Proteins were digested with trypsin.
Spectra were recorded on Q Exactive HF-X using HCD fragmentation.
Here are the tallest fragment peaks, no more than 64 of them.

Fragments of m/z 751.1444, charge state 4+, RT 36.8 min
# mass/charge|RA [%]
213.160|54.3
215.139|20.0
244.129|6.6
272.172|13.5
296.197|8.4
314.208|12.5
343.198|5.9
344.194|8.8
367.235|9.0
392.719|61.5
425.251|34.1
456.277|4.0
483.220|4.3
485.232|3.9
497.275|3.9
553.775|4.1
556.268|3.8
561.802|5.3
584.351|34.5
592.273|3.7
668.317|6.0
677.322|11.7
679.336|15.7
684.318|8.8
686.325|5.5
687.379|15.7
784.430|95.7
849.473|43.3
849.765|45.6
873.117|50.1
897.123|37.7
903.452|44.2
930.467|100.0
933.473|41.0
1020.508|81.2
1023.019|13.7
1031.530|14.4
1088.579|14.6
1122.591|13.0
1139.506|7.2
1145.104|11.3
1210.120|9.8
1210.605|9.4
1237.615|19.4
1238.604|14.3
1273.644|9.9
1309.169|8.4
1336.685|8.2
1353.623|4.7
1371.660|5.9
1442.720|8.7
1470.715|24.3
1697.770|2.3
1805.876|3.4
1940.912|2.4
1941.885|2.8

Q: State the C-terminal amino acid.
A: R, that is, arginine.

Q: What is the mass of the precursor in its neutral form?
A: 3000.548 Da, which is the difference m/z − 1.00728 multiplied by 4.

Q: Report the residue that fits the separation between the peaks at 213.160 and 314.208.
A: The peaks are 101.048 apart, matching threonine (T) with residue mass 101.048.

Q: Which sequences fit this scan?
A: IVTAAGAENIQKPDEKVDESGPPAPSKPR
Posterior probability: 99%
Other possibilities: nothing close

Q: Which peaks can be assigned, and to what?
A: 930.467 y27³⁺ | 213.160 b2 | 873.117 y25³⁺ | 903.452 y17²⁺ | 425.251 y8²⁺ | 1237.615 y12 | 1031.530 y19²⁺ | 1023.019 y19-NH3²⁺ | 272.172 y2 | 1122.591 y11 | 314.208 b3 | 1145.104 y21²⁺ | 1273.644 y24²⁺ | 367.235 b4-H2O | 684.318 internal-PDEKVD | 1309.169 y25²⁺ | 296.197 b3-H2O | 1336.685 y13 | 244.129 internal-TAA | 343.198 internal-KVD | 561.802 y11²⁺ | 456.277 b5 | 497.275 y10²⁺ | 485.232 internal-ENIQ | 1805.876 y17

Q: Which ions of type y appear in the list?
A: y2, y8, y10, y11, y12, y13, y17, y19, y21, y24, y25 and y27.

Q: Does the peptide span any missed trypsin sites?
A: Yes: after K16 (1 in all).